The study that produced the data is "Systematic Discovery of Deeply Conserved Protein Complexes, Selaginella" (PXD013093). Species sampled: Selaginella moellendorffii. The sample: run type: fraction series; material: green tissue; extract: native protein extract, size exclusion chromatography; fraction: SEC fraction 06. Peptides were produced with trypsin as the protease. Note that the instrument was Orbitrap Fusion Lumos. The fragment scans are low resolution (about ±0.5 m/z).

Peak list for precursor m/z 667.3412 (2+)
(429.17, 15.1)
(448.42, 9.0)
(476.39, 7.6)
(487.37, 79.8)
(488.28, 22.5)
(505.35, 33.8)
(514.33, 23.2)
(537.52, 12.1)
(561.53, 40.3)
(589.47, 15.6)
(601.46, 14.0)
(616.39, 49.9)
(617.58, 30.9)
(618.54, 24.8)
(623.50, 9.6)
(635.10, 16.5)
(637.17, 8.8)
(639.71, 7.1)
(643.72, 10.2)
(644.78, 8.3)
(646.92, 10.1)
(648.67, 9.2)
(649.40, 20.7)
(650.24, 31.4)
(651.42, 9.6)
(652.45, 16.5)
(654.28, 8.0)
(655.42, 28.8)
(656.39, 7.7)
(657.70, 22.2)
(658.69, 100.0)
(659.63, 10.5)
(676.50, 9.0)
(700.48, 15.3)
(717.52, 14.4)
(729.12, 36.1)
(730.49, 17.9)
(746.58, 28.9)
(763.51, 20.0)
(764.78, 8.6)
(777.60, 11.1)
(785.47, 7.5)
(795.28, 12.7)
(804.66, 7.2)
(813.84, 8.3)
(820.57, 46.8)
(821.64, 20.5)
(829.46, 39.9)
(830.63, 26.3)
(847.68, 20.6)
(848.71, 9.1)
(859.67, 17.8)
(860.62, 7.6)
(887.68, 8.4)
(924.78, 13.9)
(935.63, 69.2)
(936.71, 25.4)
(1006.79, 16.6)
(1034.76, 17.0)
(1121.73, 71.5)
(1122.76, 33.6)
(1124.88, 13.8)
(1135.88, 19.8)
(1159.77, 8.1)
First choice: LVSVDGFEPSQR
Probability correct: 0.99
Formula: C58H92N16O20; Precursor mass error: +0.4 ppm; Cleavages seen: 8 of 11; Source protein: Large ribosomal subunit protein uL3c (SELMODRAFT_431753, D8TDN8); Position in protein: 90-101; Species: Selaginella moellendorffii; Observed mass: 1332.668 Da; Stretches of unproven order: L1-V2, P9-Q11
Peak assignments: y4 = 487.37, y4 isotope = 488.28, b5 = 514.33, y10^2 = 561.53, y5 = 616.39, parent-H2O^2 = 658.69, b7-H2O = 700.48, y6 = 763.51, y7 = 820.57, y7 isotope = 821.64, b8-H2O = 829.46, b8-H2O isotope = 830.63, b8 = 847.68, b8 isotope = 848.71, y8 = 935.63, y8 isotope = 936.71, y9 = 1034.76, y10 = 1121.73, y10 isotope = 1122.76, b11 = 1159.77